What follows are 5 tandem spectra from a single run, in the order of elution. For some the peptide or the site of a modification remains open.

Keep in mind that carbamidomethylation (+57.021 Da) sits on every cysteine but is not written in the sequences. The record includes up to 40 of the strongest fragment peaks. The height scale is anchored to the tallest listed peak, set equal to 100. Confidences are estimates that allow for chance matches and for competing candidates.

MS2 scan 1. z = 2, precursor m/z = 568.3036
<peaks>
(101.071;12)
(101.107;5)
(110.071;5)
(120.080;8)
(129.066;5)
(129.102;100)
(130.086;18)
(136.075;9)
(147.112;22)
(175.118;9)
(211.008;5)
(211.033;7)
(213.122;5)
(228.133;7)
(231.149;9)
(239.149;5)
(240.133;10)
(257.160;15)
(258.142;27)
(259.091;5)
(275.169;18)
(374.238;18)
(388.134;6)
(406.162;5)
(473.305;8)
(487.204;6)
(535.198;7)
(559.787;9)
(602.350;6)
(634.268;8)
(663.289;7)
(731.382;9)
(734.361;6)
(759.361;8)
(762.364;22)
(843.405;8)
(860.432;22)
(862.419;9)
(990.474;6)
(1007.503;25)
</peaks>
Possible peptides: no reliable match

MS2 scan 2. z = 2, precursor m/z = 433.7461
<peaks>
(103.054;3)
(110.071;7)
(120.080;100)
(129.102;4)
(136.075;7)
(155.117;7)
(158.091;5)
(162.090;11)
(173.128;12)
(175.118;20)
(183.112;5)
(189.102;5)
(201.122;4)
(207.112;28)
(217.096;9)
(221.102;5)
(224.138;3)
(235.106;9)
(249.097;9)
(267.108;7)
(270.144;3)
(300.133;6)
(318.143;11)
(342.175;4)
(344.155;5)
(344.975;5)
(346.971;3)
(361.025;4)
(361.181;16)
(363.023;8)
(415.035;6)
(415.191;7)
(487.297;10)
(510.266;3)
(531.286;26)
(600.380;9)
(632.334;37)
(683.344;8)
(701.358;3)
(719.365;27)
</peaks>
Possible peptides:
1) EHIAALGR (tentative)
Peaks accounted for:
y1: 175.12
y5: 487.30
b2-H2O: 249.10
y6: 600.38
imm(H): 110.07
b2: 267.11
y1-NH3: 158.09

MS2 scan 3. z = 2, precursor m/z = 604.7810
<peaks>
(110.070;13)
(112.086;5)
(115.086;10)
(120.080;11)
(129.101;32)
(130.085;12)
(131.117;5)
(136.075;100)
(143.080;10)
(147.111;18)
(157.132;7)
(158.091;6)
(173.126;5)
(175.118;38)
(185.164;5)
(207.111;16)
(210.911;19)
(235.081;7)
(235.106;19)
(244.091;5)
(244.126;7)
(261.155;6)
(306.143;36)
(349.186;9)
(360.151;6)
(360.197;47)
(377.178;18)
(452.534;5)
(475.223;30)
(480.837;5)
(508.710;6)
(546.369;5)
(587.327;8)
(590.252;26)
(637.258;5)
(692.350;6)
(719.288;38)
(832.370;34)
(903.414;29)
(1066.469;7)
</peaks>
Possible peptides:
1) AAYAIEDN[Deamidated]GQR (confident)
Theoretical neutral mass: 1207.5469 Da
Peaks accounted for:
imm(Y): 136.08
y3: 360.20
y6: 719.29
y1: 175.12
b3: 306.14
y7: 832.37
y4: 475.22
y8: 903.41
y5: 590.25
internal AY: 235.11
b4: 377.18
internal AY-CO: 207.11
a2: 115.09
b2: 143.08
a4: 349.19
y9: 1066.47
y1-NH3: 158.09
y6^2: 360.15
imm(R-NH3): 112.09

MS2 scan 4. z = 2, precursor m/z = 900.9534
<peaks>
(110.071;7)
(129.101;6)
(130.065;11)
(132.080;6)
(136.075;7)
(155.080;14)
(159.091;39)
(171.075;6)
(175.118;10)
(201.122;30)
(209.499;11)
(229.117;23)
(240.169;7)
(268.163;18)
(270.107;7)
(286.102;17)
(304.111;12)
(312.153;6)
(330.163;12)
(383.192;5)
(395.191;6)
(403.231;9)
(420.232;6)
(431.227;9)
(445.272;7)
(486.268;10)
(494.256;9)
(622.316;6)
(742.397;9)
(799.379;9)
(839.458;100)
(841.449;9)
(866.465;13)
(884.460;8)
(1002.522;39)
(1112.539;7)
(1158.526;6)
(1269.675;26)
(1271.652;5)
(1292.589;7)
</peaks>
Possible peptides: no confident match

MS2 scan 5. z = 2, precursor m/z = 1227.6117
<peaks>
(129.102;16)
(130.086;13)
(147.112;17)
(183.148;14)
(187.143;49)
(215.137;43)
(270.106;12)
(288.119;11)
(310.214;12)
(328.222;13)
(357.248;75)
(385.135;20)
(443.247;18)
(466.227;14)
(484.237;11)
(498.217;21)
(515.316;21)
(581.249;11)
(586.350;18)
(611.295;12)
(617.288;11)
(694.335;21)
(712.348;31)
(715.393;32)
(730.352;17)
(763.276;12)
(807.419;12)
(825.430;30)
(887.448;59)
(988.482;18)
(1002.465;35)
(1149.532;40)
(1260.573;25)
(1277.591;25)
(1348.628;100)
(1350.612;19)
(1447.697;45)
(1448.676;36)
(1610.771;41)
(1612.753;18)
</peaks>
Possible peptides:
1) TLLDEGTLYVAQFDGDEAGTPLK with an M+1 precursor (confident)
Theoretical neutral mass: 2452.2010 Da
Peaks accounted for:
y13: 1348.63
y3: 357.25
y9: 887.45
a2: 187.14
y14: 1447.70
b2: 215.14
y15: 1610.77
y11: 1149.53
y10: 1002.47
y7: 715.39
b7-H2O: 712.35
b8-H2O: 825.43
y12: 1277.59
y12-NH3: 1260.57
y5: 515.32
y6: 586.35
b4: 443.25
b9-H2O: 988.48
y1: 147.11
b7: 730.35
y1-H2O: 129.10
b3: 328.22
y1-NH3: 130.09
b3-H2O: 310.21
b6-H2O: 611.30
internal EGT-H2O: 270.11
internal EGT: 288.12

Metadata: Enzyme: trypsin. Data were collected on Q Exactive HF-X.